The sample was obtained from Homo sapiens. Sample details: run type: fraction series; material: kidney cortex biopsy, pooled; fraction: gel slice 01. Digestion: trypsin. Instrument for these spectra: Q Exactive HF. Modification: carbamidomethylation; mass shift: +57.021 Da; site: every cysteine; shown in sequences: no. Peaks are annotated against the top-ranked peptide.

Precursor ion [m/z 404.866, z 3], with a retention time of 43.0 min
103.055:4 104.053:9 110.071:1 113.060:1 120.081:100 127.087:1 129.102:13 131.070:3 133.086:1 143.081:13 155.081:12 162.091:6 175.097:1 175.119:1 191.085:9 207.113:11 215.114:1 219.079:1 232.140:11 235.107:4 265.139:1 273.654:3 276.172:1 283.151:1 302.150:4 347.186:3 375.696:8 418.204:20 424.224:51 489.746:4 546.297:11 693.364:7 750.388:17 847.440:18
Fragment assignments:
mz,ion
175.119,y1
232.140,y2
418.204,y4
546.297,y5
273.654,y5^2
693.364,y6
347.186,y6^2
750.388,y7
375.696,y7^2
847.440,y8
424.224,y8^2
283.151,y8^3
489.746,y9^2
235.107,b2
215.114,y2-NH3
265.139,y5-NH3^2
207.113,a2
127.087,int(PG-CO)
155.081,int(PG)
191.085,int(SM-CO)
219.079,int(SM)
276.172,int(FK)
302.150,int(PGF)
104.053,imm(M)
120.081,imm(F)
Proposed peptides:
1) FSMPGFKGEGR: firm
Mods: none
Calculated mass: 1211.5757 Da
Matched intensity: 88%
Bonds covered: 8 of 10
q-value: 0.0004
Taxon: Homo sapiens
Observed mass: 1211.576 Da
Residues the ladder does not order: F1-S2, G8-E9